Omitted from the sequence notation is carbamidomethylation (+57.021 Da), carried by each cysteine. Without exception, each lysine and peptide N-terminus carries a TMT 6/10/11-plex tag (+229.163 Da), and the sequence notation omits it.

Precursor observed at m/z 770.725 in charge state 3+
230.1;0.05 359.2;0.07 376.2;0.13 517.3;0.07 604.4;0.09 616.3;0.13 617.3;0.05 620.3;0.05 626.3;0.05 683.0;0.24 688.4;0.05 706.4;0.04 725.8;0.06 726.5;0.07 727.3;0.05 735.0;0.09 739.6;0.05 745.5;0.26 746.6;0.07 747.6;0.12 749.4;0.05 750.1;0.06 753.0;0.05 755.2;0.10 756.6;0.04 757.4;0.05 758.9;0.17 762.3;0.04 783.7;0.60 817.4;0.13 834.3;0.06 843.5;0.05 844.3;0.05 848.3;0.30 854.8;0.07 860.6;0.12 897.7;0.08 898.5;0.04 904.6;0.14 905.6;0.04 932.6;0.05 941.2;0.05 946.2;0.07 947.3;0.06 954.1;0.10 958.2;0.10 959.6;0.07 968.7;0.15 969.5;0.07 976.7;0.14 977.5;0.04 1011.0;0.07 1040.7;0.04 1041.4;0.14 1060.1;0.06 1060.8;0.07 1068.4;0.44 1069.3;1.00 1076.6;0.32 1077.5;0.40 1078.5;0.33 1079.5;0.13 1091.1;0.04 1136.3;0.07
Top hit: EASGNEEFKDEIVNDR (almost certain)
Monoisotopic mass: 2309.1541 Da | Share of listed intensity explained: 41% | Protein match: Telomerase-binding protein EST1A (Smg6, P61406) | Location: 67-82
Peak labels: b1 at 359.2, b3 at 517.3, y5 at 616.3, y5+i at 617.3, y9^2 at 683.0, b5 at 688.4, y6 at 745.5, y6+i at 746.6, y10^2 at 747.6, b10^2 at 783.7, b6 at 817.4, y7-NH3 at 843.5, b11^2 at 848.3, y7 or y12-NH3^2 at 860.6, y13^2 at 897.7, b12^2 at 904.6, y14^2 at 941.2, b13^2 at 954.1, y15^2 at 976.7, b14^2 at 1011.0, b15^2 at 1068.4

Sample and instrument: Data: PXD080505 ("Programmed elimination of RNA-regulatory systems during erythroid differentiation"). Species listed for the study: Homo sapiens and Mus musculus. The study asks how the CTLH (GID) ubiquitin ligase complex, directed by YPEL5, eliminates RNA-regulatory proteins during late erythropoiesis. These runs are the 12 basic reversed-phase fractions of one TMT-multiplexed proteomics experiment on sorted blood reticulocytes, apparently comparing mice deficient in UBE2H or MAEA (CTLH pathway components) with controls. Sample conditions: material: sorted blood reticulocytes; method: TMT multiplexed, SPS-MS3 with FAIMS; fraction: BPRP fraction 04. The proteins underwent trypsin digestion. Ion dissociation was performed by CID. Fragment masses are of low resolution, good to about 0.5 m/z.